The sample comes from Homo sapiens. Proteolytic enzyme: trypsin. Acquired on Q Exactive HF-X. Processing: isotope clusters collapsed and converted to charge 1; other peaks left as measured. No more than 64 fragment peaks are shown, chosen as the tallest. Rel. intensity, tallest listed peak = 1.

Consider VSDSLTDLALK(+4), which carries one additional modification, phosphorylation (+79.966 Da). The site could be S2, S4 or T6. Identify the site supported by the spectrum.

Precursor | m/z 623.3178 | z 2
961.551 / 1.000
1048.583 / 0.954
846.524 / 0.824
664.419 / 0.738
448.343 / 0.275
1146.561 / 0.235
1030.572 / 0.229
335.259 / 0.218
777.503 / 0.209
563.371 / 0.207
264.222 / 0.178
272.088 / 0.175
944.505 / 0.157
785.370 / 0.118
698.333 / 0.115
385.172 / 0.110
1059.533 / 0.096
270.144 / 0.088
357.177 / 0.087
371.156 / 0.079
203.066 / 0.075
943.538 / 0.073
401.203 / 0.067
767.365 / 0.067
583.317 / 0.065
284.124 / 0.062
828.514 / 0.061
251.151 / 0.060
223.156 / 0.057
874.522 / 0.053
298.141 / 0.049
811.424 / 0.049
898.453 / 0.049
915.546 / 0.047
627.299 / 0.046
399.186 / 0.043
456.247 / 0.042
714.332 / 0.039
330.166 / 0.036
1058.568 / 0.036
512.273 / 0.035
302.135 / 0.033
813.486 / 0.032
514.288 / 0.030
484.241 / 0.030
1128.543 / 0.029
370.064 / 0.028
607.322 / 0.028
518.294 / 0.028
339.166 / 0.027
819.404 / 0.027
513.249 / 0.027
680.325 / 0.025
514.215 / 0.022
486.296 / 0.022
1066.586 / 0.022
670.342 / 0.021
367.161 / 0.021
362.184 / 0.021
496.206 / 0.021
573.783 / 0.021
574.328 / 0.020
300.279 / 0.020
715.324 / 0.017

It is on S4, making the peptide VSDS(ph)LTDLALK(+4). The ion evidence from b3 at 302.135, y8 at 944.505 and y9 at 1059.533 matches a modified S4 and not a modification on S2. y6 at 664.419 and y7 at 777.503 will fit S4 but will not fit T6.

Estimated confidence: 99%
What each peak is: 203.066 internal SD; 264.222 y2; 284.124 b3-H2O; 302.135 b3; 330.166 internal LTD; 335.259 y3; 370.064 internal SDS(ph); 371.156 b4-H3PO4; 401.203 internal TDLA; 448.343 y4; 484.241 b5-H3PO4; 563.371 y5; 573.783 y10++; 574.328 p-H3PO4++; 664.419 y6; 777.503 y7; 846.524 y8-H3PO4; 944.505 y8; 961.551 y9-H3PO4; 1048.583 y10-H3PO4; 1059.533 y9; 1128.543 y10-H2O; 1146.561 y10